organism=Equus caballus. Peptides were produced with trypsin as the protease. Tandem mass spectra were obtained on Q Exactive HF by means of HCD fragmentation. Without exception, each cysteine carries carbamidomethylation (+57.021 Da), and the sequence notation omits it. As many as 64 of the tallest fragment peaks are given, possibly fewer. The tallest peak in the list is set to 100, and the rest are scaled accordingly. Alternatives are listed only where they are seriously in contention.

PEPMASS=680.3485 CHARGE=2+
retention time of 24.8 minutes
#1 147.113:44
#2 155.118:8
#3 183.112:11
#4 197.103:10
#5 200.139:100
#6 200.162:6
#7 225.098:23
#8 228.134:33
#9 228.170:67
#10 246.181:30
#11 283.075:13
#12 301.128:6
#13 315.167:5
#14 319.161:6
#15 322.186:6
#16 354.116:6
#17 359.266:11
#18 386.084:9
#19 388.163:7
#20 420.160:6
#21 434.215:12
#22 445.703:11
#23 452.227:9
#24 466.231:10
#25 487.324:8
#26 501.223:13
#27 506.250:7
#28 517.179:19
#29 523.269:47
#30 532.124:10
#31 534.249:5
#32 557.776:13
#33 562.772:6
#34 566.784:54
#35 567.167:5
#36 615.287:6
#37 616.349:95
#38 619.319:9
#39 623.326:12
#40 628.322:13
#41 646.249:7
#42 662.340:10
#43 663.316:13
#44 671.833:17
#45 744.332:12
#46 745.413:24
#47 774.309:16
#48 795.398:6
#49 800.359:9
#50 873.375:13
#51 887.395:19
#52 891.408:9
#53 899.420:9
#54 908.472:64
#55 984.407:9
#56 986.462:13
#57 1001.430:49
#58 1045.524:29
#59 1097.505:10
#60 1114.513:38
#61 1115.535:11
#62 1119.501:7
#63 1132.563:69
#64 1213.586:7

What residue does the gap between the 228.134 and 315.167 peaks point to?
Between the peaks lies a gap of 87.033, matching serine (S), for which the residue mass is 87.032.

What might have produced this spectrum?
NISHYEEQLVK
How sure: confident

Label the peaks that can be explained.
{"147.113": "y1", "197.103": "int. SH-CO", "200.139": "a2", "225.098": "int. SH", "228.134": "b2", "228.170": "y2-H2O", "246.181": "y2", "301.128": "int. HY", "315.167": "b3", "359.266": "y3", "388.163": "int. SHY", "434.215": "b4-H2O", "452.227": "b4", "487.324": "y4", "501.223": "b8^2", "523.269": "y8^2", "557.776": "y9-H2O^2", "566.784": "y9^2", "615.287": "b5", "623.326": "y10^2", "671.833": "p-NH3^2", "744.332": "b6", "745.413": "y6", "873.375": "b7", "908.472": "y7", "984.407": "b8-NH3", "1001.430": "b8", "1045.524": "y8", "1114.513": "b9", "1115.535": "y9-NH3", "1132.563": "y9", "1213.586": "b10"}

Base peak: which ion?
Peak m/z 200.139 -> a2: the first 2 residues (NI), charge 1+, minus CO.

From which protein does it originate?
cAMP-dependent protein kinase type II-alpha regulatory subunit (PRKAR2A, A0A3Q2GUY5), residues 387 to 397.

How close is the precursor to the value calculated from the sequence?
The mass error is -0.4 ppm, as the calculated m/z is 680.3488.

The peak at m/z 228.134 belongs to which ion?
m/z 228.134 is labelled b2, which refers to the first 2 residues (NI), charge 1+.